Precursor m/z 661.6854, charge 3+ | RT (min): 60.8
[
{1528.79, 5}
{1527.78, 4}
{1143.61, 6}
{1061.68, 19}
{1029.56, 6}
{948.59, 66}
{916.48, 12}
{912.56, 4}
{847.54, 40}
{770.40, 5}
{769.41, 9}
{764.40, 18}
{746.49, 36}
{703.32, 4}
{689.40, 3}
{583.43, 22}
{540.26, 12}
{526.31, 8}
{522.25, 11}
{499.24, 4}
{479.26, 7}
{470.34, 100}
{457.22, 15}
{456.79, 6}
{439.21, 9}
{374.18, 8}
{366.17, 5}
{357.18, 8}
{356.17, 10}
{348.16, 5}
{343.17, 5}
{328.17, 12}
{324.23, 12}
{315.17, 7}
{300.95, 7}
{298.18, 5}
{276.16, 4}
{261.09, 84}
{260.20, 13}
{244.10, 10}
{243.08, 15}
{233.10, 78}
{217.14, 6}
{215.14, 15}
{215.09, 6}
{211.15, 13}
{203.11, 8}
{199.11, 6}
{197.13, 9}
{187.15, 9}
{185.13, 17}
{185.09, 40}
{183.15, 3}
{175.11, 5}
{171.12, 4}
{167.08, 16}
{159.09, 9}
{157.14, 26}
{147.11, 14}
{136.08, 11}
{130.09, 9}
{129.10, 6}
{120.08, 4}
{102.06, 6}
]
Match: LAGDVPTWNLFGWHIEK
Posterior probability: 0.99
Chemical formula: C95H135N23O24
Error: +14.8 ppm
Intensity explained: 18%
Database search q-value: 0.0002
Protein: PTS trehalose transporter subunit IIBC (CNY62_07265, A0A1D2LGH0)
Organism: Brochothrix thermosphacta
Measured neutral mass: 1982.034 Da
Residues whose order the peaks leave open: L1-A2, G3-D4, P6-W8, G12-W13, H14-I15
Assigned peaks: Imm-E at 102.06, Imm-F at 120.08, y1-H2O at 129.10, y1-NH3 at 130.09, y1 at 147.11, a2 at 157.14, Imm-W at 159.09, b2 at 185.13, y2 at 276.16, b4 at 357.18, y4 at 526.31, y12^2 at 764.40, y6 at 769.41, y7 at 916.48, y8 at 1029.56, y9 at 1143.61, y12 at 1527.78, y12 isotope at 1528.79
Likely also present: EMITTYLPLLK (2+, m/z 661.38): y2 at 260.20, b2 at 261.09, b3 at 374.18, y4 at 470.34, y5 at 583.43, y6 at 746.49, y7 at 847.54, y8 at 948.59, y9 at 1061.68

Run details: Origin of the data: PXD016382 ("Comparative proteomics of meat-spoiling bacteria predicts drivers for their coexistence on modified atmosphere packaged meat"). Recorded for this sample: material: bacterial cells; medium: meat simulation medium; time: exponential growth phase. The sample was digested using trypsin. Which instrument and fragmentation? Q Exactive HF-X and HCD.